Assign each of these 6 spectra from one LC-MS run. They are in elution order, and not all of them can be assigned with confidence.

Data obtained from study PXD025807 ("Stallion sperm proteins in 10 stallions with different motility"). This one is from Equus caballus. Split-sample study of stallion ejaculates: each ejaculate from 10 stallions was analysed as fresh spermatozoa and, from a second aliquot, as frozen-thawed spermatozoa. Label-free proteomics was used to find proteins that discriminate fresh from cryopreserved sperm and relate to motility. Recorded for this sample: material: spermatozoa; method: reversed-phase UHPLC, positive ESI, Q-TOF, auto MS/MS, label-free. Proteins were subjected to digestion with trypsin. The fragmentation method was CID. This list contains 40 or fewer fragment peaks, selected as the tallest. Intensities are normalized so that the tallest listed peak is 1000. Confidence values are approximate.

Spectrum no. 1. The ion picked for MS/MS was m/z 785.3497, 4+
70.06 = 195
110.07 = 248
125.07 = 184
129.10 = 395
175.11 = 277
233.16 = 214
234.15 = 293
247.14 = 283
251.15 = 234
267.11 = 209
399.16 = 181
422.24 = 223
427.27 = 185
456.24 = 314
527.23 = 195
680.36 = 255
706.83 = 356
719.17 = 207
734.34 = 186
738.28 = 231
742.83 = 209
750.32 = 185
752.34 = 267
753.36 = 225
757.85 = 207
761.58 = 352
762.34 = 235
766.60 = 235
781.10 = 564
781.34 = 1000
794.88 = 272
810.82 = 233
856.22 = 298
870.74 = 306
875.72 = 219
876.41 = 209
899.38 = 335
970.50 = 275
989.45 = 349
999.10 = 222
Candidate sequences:
  GDHGFHVHEFGDNTQGC[Carbamidomethyl]TTAGAHFNPLSK (toss-up)
Precursor neutral mass: 3137.370 Da
Identified fragments: 234.15 is y2; 970.50 is y9; 794.88 is y15^2; 875.72 is y24^3; 989.45 is y27^3; 750.32 is b7; 129.10 is y1-H2O; 781.10 is p-NH3^4; 70.06 is imm. P; 110.07 is imm. H

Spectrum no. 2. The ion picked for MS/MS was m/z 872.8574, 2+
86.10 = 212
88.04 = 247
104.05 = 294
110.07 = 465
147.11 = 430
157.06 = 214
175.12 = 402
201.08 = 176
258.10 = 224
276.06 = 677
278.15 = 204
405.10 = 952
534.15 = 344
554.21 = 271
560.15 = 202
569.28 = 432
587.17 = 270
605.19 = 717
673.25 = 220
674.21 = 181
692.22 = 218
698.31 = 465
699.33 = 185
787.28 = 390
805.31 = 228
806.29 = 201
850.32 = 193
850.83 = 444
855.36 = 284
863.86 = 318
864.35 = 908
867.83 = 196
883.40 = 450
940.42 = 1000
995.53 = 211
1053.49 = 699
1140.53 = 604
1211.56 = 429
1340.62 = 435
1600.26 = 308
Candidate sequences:
  C[Carbamidomethyl]DEEASIGNAEGSFMK (near certain)
Modifications: carbamidomethylation on C1
Protein's organism: Equus caballus
Precursor neutral mass: 1743.700 Da
Identified fragments: 147.11 is y1; 278.15 is y2; 569.28 is y5; 698.31 is y6; 883.40 is y8; 940.42 is y9; 1053.49 is y10; 1140.53 is y11; 1211.56 is y12; 1340.62 is y13; 276.06 is b2; 405.10 is b3; 534.15 is b4; 605.19 is b5; 692.22 is b6; 805.31 is b7; 587.17 is b5-H2O; 674.21 is b6-H2O; 787.28 is b7-H2O; 863.86 is p-H2O^2; 864.35 is p-NH3^2; 86.10 is imm. L/I; 88.04 is imm. D; 104.05 is imm. M

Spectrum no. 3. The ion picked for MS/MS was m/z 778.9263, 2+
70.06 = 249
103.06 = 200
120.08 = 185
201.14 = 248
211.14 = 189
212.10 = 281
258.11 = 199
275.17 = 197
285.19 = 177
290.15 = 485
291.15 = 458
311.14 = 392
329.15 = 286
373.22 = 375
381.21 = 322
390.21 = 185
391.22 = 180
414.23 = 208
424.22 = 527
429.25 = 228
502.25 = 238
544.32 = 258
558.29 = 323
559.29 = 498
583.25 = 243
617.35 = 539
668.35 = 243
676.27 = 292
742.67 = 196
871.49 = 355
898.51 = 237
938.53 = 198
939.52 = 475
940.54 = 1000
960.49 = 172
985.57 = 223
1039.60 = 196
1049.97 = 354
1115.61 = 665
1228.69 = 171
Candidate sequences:
  EQALMIQTVGITPR (very likely)
Modifications: none
Protein's organism: Equus caballus
Precursor neutral mass: 1555.838 Da
Identified fragments: 373.22 is y3; 871.49 is y8; 1115.61 is y10; 1228.69 is y11; 258.11 is b2; 311.14 is b3-H2O; 424.22 is b4-H2O; 668.35 is b6-H2O; 70.06 is imm. P

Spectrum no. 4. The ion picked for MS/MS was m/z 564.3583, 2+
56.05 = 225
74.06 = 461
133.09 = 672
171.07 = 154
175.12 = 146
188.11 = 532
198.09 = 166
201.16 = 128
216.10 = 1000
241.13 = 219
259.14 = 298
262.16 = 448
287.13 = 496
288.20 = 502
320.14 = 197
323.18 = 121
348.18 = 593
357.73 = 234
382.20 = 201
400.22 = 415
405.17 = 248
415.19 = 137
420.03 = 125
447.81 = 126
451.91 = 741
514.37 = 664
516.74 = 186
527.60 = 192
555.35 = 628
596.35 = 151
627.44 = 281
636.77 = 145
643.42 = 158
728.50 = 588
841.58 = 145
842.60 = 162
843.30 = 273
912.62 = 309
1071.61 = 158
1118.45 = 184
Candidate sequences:
  NTALTIILIR (near certain)
Modifications: none
Protein's organism: Equus caballus
Precursor neutral mass: 1126.702 Da
Identified fragments: 175.12 is y1; 288.20 is y2; 514.37 is y4; 627.44 is y5; 728.50 is y6; 841.58 is y7; 912.62 is y8; 216.10 is b2; 287.13 is b3; 400.22 is b4; 447.81 is y8-H2O^2; 198.09 is b2-H2O; 382.20 is b4-H2O; 596.35 is b6-H2O; 188.11 is a2; 259.14 is a3; 555.35 is p-H2O^2; 74.06 is imm. T

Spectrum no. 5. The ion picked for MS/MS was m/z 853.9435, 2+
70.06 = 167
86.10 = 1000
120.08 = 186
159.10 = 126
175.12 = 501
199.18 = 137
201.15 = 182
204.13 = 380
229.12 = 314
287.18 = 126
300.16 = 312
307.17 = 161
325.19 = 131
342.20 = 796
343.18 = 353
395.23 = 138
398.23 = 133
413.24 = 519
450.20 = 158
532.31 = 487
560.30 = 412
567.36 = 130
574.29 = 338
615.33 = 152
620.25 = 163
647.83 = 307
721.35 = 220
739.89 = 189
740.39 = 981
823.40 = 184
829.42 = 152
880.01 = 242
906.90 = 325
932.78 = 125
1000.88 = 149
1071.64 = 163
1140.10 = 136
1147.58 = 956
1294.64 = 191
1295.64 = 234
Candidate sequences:
  LDLAFPNLPYLMDGK (near certain)
Modifications: none
Precursor neutral mass: 1705.872 Da
Identified fragments: 204.13 is y2; 450.20 is y4; 823.40 is y7; 1147.58 is y10; 574.29 is y10^2; 1294.64 is y11; 647.83 is y11^2; 739.89 is y13^2; 229.12 is b2; 342.20 is b3; 413.24 is b4; 560.30 is b5; 395.23 is b4-H2O; 532.31 is a5; 300.16 is int(DLA); 325.19 is int(PNL); 70.06 is imm. P; 86.10 is imm. L/I; 120.08 is imm. F; 1295.64 is y11 isotope

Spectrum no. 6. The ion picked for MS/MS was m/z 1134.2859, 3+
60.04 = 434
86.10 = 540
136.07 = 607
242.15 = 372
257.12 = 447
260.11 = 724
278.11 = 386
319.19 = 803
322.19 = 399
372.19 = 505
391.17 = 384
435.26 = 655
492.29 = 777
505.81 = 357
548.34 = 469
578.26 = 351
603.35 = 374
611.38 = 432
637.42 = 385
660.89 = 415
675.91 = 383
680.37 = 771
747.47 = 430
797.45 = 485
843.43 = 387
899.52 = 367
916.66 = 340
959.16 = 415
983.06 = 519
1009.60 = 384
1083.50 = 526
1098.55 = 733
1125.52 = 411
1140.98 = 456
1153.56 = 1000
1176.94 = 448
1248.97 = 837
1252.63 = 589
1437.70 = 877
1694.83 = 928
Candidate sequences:
  QPIIISIMLQLSQQLSGINAVFYYSTGIFR (very likely)
Modifications: none
Protein's organism: Equus caballus
Precursor neutral mass: 3399.836 Da
Identified fragments: 322.19 is y2; 492.29 is y4; 680.37 is y6; 843.43 is y7; 1153.56 is y9; 1252.63 is y10; 1437.70 is y12; 1694.83 is y15; 1009.60 is b9; 435.26 is b4-NH3; 548.34 is b5-NH3; 747.47 is b7-H2O; 242.15 is int(LQ); 257.12 is int(QQ); 372.19 is int(SGIN); 637.42 is int(PIIISI); 86.10 is imm. L/I; 136.07 is imm. Y